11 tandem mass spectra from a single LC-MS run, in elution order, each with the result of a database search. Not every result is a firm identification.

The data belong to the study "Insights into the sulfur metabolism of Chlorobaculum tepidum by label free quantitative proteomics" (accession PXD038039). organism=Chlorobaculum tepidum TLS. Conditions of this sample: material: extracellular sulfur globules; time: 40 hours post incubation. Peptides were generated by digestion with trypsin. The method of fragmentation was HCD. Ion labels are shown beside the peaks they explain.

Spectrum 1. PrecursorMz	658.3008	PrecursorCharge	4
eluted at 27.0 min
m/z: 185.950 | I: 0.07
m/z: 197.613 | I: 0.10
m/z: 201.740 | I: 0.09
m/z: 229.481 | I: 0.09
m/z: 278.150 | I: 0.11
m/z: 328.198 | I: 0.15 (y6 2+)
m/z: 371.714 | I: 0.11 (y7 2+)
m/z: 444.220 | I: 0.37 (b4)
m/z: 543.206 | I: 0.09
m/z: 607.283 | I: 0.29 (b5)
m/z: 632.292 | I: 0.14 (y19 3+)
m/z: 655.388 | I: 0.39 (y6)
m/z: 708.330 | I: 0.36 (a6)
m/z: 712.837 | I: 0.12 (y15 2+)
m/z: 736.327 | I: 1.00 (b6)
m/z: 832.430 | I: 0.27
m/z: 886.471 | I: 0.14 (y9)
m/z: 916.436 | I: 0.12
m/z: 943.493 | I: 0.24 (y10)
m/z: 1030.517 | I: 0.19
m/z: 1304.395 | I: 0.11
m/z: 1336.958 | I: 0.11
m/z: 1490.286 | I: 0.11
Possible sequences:
- RSEAYEPPM[+15.9949]EGSYSSGSGSPARPSK (prob. 65%)
- RSEAYEP[+15.9949]PMEGSYSSGSGSPARPSK (prob. 15%)
- RSEAYEPP[+15.9949]MEGSYSSGSGSPARPSK (prob. 15%)
Too few site-determining ions to place the modification firmly.

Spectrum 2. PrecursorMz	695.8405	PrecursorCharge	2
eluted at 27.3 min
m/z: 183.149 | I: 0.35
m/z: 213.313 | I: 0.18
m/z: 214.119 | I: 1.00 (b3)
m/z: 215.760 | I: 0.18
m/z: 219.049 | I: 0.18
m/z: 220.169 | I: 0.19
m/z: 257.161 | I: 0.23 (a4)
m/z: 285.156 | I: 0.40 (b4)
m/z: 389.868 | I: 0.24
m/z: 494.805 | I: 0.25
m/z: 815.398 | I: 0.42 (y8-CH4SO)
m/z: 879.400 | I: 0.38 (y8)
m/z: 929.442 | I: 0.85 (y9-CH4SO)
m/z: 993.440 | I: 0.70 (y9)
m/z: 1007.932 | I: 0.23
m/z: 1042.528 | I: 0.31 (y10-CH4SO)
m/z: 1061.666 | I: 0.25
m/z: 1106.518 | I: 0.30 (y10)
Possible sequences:
- AAAALNGDM[+15.9949]VQSAR (prob. 90%)
PTMs: oxidation on M9; Explained intensity: 69%; Backbone bonds with an ion: 4 of 13; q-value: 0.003; Order not fixed by the main ion series: G7-R14

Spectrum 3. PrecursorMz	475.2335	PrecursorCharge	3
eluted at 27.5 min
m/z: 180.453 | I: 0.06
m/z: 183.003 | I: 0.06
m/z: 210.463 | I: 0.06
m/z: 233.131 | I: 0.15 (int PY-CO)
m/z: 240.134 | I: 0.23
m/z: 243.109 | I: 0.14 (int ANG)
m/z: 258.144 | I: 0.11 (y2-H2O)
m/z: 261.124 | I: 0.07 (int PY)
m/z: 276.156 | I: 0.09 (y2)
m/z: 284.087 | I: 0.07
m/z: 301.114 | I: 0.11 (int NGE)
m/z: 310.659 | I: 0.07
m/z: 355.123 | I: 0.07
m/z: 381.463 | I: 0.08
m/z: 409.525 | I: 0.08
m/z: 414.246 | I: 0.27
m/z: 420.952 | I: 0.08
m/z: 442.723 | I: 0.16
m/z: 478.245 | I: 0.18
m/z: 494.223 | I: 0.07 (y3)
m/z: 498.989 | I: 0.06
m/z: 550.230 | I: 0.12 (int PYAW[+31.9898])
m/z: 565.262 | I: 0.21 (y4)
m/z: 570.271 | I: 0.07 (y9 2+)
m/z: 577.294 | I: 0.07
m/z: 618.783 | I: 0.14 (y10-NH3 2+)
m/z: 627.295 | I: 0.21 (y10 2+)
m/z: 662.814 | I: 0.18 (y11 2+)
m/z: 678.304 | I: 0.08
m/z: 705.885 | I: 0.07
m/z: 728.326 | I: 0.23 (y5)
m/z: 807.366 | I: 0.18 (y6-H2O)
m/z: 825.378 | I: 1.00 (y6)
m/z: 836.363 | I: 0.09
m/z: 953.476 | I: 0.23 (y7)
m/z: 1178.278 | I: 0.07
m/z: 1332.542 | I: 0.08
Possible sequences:
- VANGEKPYAW[+31.9898]EK (prob. 90%)
PTMs: dioxidation on W10; Explained intensity: 63%; Backbone bonds with an ion: 9 of 11; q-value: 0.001; Order not fixed by the main ion series: G4-E5, E11-K12

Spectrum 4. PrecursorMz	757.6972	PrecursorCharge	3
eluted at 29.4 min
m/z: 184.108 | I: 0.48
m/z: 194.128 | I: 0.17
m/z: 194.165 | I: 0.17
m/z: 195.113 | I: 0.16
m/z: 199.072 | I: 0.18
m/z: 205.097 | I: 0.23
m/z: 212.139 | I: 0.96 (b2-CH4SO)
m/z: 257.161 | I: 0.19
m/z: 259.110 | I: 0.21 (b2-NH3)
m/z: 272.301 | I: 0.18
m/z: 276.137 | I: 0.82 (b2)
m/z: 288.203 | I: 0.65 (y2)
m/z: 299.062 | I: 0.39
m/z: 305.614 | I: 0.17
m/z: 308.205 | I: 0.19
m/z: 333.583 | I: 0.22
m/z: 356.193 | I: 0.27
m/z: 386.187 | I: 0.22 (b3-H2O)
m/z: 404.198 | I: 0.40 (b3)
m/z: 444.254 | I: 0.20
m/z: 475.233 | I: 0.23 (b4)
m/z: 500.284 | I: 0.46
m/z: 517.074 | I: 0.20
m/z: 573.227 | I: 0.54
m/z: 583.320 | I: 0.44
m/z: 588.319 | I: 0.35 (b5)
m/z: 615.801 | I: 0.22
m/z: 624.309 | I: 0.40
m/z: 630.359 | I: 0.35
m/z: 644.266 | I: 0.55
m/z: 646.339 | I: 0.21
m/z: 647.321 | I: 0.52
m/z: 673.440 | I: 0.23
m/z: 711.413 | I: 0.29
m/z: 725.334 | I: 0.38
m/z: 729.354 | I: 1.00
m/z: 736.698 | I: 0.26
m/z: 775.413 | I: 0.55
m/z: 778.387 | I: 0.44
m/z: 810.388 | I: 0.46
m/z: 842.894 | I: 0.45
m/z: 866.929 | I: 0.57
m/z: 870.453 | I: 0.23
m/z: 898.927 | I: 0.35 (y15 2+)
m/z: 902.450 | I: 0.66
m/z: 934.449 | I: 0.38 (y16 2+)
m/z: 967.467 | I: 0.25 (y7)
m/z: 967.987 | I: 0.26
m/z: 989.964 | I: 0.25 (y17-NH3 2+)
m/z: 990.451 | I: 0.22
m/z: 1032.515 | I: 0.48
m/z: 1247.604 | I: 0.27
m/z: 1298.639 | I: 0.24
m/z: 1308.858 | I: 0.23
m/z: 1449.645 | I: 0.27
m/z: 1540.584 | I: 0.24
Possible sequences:
- M[+15.9949]KQALGLSDSQEQKM[+31.9898]MELR (prob. 25%)
- M[+15.9949]KQALGLSDSQEQKMM[+31.9898]ELR (prob. 15%)
Too few site-determining ions to place the modification firmly.

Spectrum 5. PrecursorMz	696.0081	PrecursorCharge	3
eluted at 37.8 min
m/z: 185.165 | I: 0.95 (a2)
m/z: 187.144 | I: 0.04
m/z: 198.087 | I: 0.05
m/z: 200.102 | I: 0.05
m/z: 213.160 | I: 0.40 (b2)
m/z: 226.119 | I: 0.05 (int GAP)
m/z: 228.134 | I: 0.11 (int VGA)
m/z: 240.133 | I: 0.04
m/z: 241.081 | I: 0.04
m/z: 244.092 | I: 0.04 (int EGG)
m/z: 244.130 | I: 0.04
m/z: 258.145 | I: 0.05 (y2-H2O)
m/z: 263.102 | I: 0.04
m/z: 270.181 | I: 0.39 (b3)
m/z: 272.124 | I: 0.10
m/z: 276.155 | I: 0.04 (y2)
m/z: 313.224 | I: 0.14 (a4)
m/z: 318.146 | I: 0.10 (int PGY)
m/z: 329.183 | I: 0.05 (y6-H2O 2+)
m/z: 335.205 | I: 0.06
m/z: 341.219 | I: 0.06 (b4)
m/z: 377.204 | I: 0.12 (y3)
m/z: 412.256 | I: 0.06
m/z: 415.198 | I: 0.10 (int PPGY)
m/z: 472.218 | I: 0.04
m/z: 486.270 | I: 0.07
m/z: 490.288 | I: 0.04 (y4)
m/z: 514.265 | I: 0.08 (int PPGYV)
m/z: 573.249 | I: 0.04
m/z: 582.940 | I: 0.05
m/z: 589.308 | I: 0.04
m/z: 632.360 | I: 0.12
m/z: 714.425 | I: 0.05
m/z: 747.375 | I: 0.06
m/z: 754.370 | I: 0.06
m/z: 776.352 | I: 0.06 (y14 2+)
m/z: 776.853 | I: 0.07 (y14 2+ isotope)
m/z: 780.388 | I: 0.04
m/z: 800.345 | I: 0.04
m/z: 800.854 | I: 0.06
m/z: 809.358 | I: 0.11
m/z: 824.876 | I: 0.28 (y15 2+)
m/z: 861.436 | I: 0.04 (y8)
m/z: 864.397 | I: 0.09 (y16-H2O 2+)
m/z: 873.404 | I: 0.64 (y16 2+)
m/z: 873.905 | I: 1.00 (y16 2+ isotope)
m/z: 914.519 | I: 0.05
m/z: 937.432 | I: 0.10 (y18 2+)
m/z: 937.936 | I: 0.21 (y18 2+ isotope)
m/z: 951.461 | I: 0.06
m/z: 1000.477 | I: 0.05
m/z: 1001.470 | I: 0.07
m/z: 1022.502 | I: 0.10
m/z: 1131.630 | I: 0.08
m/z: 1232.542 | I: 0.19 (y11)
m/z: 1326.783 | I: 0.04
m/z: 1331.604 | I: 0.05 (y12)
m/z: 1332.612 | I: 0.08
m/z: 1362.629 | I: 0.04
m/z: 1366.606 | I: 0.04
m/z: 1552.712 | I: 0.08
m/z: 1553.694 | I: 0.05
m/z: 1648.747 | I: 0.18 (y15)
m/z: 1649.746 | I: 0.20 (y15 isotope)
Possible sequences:
- LVGAPPGYVGYEEGGQLTEK and a sodium ion in place of a proton (+21.982 Da), position not fixed by the fragments (prob. 90%)

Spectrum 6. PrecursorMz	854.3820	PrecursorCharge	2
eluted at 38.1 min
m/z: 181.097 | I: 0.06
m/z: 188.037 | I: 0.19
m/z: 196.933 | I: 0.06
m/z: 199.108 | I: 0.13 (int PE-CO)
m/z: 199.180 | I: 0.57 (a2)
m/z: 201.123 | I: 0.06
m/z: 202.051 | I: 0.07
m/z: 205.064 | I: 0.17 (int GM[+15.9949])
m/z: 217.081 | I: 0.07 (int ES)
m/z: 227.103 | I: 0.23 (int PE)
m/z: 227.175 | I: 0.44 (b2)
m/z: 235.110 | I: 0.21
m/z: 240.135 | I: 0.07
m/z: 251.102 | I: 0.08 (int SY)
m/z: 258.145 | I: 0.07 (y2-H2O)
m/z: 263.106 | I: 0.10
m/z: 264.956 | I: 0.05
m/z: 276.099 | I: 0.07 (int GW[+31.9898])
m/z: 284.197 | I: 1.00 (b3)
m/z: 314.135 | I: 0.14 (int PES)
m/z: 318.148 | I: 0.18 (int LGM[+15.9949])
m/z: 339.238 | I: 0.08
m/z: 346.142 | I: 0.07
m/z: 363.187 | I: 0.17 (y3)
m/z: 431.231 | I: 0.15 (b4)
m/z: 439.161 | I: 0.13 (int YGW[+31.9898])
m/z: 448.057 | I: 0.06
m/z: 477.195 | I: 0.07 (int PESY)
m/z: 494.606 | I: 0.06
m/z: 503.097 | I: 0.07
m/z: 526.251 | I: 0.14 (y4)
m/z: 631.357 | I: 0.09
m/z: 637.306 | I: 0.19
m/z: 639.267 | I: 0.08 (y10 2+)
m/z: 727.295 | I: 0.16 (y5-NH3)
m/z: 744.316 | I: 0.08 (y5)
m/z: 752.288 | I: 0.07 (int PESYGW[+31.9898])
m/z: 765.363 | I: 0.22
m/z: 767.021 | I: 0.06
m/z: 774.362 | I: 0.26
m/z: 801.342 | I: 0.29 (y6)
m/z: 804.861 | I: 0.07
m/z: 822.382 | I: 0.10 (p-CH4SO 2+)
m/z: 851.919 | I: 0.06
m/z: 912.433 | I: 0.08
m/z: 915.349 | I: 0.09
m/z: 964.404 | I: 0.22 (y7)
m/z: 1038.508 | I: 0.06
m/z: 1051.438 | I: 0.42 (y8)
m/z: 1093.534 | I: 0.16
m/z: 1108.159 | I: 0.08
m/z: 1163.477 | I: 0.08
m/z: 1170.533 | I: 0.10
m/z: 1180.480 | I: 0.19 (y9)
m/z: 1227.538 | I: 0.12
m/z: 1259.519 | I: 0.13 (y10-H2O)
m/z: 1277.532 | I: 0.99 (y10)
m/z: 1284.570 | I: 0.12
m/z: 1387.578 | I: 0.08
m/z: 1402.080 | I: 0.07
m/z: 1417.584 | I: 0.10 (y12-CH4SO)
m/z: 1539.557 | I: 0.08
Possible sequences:
- LLGM[+15.9949]PESYGW[+31.9898]YSEK (prob. 90%)
PTMs: oxidation on M4 and dioxidation on W10; Explained intensity: 67%; Backbone bonds with an ion: 10 of 13; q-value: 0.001; Order not fixed by the main ion series: S12-K14

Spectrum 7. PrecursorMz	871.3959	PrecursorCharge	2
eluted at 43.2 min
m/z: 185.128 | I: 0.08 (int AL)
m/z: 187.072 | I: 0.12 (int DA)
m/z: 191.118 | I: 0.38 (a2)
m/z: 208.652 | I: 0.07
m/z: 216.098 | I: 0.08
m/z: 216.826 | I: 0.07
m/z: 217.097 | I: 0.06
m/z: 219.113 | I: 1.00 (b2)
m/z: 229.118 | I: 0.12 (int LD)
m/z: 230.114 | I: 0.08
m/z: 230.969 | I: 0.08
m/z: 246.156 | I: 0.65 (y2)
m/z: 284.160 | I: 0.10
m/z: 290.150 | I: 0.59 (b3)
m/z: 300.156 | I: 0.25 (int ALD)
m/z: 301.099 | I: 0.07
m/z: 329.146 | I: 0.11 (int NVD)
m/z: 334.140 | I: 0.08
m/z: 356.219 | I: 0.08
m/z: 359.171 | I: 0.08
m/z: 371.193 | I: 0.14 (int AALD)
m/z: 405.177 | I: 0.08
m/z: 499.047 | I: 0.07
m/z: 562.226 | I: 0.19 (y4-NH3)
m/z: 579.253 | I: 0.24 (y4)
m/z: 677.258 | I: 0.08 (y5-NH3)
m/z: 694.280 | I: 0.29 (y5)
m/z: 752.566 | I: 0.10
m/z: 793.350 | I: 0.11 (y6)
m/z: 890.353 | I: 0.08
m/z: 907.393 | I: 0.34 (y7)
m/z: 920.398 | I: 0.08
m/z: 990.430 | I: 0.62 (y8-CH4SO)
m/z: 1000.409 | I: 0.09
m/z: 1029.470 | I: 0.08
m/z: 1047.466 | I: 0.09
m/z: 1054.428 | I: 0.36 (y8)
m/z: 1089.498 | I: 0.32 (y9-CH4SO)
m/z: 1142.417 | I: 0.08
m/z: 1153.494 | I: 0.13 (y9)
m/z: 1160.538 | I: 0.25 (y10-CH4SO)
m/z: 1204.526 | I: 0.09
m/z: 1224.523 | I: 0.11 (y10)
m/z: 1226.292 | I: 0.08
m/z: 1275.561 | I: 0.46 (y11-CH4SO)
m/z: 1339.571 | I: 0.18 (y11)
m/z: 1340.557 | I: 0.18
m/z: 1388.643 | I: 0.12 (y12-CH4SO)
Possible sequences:
- FAALDAVM[+15.9949]NVDW[+31.9898]DAR (prob. 90%)
PTMs: oxidation on M8 and dioxidation on W12; Explained intensity: 79%; Backbone bonds with an ion: 11 of 14; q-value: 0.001; Order not fixed by the main ion series: F1-A2, W12-D13, A14-R15

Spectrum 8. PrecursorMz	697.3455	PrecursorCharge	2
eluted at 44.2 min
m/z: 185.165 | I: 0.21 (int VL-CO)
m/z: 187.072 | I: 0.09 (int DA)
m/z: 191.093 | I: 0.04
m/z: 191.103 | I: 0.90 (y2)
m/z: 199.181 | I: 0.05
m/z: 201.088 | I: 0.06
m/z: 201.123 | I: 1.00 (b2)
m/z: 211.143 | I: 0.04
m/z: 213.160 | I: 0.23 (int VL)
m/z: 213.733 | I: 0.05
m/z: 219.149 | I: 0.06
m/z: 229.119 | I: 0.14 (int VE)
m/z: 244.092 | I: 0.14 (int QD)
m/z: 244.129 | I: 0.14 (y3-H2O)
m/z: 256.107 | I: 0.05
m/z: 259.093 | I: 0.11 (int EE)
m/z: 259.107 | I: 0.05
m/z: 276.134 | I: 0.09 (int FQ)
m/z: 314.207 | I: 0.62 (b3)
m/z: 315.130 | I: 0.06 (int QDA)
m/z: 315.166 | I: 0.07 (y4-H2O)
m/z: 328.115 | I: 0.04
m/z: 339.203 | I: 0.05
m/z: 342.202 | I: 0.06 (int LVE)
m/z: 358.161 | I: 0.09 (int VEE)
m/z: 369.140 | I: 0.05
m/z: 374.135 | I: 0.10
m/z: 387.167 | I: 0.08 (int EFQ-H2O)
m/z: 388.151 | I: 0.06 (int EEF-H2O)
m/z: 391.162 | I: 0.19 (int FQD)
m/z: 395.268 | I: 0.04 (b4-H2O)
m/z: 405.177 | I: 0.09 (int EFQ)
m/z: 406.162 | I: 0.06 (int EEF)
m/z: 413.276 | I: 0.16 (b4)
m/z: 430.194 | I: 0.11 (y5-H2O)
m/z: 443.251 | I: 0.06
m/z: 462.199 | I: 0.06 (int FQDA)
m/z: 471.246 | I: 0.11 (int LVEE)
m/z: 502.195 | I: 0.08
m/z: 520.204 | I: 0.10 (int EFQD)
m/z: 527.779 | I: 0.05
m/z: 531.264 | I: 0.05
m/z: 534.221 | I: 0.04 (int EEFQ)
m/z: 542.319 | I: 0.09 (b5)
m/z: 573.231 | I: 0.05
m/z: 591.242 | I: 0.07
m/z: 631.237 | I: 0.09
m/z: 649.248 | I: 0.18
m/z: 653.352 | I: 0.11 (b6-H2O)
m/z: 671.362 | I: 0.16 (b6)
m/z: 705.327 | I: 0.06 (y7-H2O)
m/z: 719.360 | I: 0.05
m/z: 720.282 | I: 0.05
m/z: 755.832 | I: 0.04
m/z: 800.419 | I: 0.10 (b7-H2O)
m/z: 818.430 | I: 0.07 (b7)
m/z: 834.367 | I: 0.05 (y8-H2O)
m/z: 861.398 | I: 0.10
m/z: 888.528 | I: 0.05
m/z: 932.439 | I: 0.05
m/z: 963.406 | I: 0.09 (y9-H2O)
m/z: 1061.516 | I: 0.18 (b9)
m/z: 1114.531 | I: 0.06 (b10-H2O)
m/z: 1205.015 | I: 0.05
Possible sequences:
- TVLVEEFQDAATA (prob. 99%)
PTMs: none; Explained intensity: 79%; Backbone bonds with an ion: 8 of 12; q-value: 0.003; Order not fixed by the main ion series: T1-V2, Q8-D9, T12-A13

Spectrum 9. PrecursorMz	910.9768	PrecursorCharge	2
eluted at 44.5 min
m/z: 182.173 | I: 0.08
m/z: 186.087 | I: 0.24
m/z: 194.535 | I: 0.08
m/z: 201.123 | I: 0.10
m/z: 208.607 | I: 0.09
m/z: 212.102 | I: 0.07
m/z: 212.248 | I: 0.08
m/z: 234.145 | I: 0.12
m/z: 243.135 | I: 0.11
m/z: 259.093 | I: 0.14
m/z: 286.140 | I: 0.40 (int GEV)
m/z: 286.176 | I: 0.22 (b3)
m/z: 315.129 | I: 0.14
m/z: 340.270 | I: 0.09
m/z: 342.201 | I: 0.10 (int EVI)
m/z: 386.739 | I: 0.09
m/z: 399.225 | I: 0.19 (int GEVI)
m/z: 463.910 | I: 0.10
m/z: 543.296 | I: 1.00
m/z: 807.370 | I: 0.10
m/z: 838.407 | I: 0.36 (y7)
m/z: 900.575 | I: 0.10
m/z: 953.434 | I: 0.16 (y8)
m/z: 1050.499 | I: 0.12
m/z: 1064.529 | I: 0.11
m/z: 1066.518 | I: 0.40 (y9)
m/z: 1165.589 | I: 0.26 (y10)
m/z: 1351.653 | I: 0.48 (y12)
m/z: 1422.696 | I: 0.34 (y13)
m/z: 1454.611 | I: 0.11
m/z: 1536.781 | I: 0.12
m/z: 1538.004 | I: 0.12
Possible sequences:
- TALLAGEVIDTSVM[+31.9898]NVR (prob. 35%)

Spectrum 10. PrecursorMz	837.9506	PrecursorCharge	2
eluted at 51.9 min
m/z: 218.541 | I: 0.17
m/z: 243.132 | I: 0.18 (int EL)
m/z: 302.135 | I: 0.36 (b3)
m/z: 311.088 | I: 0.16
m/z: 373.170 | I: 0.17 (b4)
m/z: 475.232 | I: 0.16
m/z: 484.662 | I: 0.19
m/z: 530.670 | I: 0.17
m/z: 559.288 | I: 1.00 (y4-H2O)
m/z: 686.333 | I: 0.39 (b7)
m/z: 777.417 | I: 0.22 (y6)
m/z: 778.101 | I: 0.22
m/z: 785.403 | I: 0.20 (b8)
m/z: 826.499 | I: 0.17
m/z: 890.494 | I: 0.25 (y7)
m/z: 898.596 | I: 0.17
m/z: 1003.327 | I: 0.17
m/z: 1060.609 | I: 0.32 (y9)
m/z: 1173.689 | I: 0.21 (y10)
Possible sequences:
- SDVAELAVLSLW[+15.9949]VEK (prob. 70%)

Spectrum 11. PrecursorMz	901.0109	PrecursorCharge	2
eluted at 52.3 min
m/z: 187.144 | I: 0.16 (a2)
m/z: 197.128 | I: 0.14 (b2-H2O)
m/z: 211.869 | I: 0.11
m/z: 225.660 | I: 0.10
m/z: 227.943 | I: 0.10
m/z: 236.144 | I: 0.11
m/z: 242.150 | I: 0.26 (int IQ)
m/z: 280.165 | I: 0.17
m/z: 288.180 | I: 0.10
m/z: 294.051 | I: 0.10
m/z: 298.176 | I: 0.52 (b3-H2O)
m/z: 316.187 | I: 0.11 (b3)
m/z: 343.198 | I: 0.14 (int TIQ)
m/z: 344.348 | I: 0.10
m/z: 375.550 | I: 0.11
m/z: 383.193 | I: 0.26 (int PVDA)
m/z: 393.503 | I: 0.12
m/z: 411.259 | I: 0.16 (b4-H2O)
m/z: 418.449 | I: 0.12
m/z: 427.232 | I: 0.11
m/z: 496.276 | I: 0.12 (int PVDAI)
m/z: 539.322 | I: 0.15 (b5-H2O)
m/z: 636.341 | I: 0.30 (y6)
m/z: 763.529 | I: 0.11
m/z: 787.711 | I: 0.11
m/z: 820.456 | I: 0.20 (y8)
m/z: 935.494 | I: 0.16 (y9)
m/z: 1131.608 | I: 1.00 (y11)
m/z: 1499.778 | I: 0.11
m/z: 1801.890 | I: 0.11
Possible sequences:
- LTTIQIPVDAIGM[+31.9898]VIGK (prob. 35%)